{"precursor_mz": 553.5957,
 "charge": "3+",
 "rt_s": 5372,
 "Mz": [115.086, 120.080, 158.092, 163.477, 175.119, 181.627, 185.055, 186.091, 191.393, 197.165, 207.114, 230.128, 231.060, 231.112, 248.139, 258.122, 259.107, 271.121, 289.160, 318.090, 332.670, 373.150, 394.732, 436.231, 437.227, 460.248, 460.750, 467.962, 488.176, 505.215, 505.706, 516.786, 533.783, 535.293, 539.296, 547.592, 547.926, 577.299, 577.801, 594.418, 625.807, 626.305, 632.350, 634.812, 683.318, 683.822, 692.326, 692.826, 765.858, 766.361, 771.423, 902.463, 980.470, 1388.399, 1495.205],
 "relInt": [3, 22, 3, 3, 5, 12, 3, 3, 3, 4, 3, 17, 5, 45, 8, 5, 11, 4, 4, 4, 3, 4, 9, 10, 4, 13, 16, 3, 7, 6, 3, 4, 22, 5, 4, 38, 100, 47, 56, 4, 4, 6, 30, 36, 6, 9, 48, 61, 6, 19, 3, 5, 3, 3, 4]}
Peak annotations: 175.12 [y1 +R], 289.16 [y3 +GG], 436.23 [y4 +F], 535.29 [y5 +V], 632.35 [y6 +P], 394.73 [y7(2+) +R], 460.25 [y8(2+) +M], 533.78 [y9(2+) +F], 577.30 [y10(2+) +S], 634.81 [y11(2+) +D], 692.33 [y12(2+) +D], 765.86 [y13(2+) +F], 158.09 [y1-NH3], 771.42 [y7-NH3], 902.46 [y8-NH3], 625.81 [y11-H2O(2+)], 626.31 [y11-NH3(2+)], 683.32 [y12-H2O(2+)], 258.12 [b2-H2O], 259.11 [b2-NH3], 373.15 [b3-H2O], 488.18 [b4-H2O], 505.22 [b8-H2O(2+)], 505.71 [b8-NH3(2+)], 248.14 [a2], 547.59 [precursor-H2O(3+)], 231.06 [int(DD)], 318.09 [int(DDS)], 120.08 [immonium F], 577.80 [y10(2+)+i], 692.83 [y12(2+)+i]
Call: QFDDSFMRPVFGGR (99%)
Molecular formula: C74H107N21O21S
Theoretical neutral mass: 1657.7671 Da
Error: -1.1 ppm
Bond coverage: 12 of 13
Observed mass: 1657.765 Da
Stretches of unproven order: none

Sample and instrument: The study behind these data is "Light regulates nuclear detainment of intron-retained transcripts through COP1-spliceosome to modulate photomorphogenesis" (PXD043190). The biological source of the sample is Arabidopsis thaliana. Proteolysis: trypsin. Acquisition: HCD on Orbitrap Fusion.